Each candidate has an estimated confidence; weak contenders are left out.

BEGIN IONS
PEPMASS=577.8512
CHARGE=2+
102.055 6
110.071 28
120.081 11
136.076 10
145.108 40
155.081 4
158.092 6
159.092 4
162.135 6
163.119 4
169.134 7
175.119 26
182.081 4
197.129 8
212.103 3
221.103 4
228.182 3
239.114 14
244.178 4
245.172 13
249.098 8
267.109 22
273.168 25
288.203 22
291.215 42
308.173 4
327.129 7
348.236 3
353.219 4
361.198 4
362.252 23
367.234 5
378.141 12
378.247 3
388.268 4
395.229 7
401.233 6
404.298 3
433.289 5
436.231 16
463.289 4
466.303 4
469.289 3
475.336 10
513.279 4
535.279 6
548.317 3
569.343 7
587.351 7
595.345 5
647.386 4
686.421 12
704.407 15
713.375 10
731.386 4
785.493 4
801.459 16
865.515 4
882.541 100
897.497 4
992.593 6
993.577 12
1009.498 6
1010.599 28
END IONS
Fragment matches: 102.055: E immonium, 145.108: tag ion, 158.092: y1-17, 175.119: y1, 245.172: a1, 273.168: b1, 288.203: y2, 353.219: internal-PVVG, 466.303: internal-PVVGL, 469.289: b3, 569.343: p-17(2+), 587.351: y5, 595.345: internal-PVVGLE, 686.421: y6, 785.493: y7, 865.515: y8-17, 882.541: y8
Possible peptides: {"[+144.1021]-QPVVGLELR": "99%"}
PTMs: an iTRAQ 4-plex tag on the N-terminus | Theoretical neutral mass: 1153.6941 Da | Backbone bonds with an ion: 6 of 8 | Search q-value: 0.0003 | From protein: EF-hand domain-containing family member B (Efhb, Q8CDU5) | Position in protein: 181-189 | Protein's organism: Mus musculus | Neutral mass: 1153.688 Da

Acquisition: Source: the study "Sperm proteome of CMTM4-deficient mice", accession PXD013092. Sampled organism(s): Mus musculus. Experimental condition: material: sperm; itraq mix: Cmtm4 knockout and wild type. The digest was prepared with trypsin. Acquisition instrument: Q Exactive.